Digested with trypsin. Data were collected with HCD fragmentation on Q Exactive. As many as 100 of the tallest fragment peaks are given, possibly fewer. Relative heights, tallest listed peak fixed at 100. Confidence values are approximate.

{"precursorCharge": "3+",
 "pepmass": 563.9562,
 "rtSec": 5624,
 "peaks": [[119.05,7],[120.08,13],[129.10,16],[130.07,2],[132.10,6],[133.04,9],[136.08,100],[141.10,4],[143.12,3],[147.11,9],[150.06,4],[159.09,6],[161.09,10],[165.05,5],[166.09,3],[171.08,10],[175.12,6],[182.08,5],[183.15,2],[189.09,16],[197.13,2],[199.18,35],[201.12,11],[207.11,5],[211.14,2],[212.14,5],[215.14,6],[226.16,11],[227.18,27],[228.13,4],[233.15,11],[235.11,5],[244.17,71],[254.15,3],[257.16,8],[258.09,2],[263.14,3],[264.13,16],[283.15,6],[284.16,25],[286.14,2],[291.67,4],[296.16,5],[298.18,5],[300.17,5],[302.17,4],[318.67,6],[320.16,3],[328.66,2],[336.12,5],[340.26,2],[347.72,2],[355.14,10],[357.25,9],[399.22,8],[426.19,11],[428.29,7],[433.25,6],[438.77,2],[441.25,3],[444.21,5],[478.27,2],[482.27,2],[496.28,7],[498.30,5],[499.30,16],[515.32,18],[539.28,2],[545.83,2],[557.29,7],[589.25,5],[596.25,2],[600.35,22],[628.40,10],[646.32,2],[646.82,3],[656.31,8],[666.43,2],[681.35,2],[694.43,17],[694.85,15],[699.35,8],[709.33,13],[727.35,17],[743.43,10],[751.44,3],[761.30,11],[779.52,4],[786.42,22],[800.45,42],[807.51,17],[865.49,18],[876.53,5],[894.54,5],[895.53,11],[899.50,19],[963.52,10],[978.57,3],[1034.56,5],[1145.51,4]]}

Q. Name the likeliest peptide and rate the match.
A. TSLPPC[Carbamidomethyl]AYGDLSALPK - 99%

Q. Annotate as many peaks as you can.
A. 129.10 y1-H2O | 133.04 C(cam) immonium | 136.08 Y immonium | 147.11 y1 | 161.09 a2 | 171.08 b2-H2O | 183.15 int. LP-CO | 189.09 b2 | 201.12 int. SL | 207.11 int. AY-CO | 211.14 int. LP | 226.16 y2-H2O | 235.11 int. AY | 244.17 y2 | 258.09 int. PC[Carbamidomethyl] | 284.16 b3-H2O | 286.14 int. GDL | 302.17 b3 | 336.12 int. YGD | 355.14 int. PPC[Carbamidomethyl] | 357.25 y3 | 399.22 b4 | 428.29 y4 | 478.27 b5-H2O | 482.27 y9 2+ | 496.28 b5 | 515.32 y5 | 628.40 y6 | 646.32 y12 2+ | 646.82 y12 2+ iso1 | 656.31 b6 | 694.85 y13 2+ | 699.35 a7 | 709.33 b7-H2O | 727.35 b7 | 743.43 y7 | 800.45 y8 | 963.52 y9 | 1034.56 y10

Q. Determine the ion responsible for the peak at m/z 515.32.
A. You are looking at y5 at m/z 515.32, which corresponds to the last 5 residues (SALPK), charge 1+.

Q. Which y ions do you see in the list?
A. y1, y2, y3, y4, y5, y6, y7, y8, y9, y10, y12 and y13.

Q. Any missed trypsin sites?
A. Zero.

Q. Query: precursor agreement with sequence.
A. That is an error of +1.4 ppm, since the calculated m/z is 563.9554.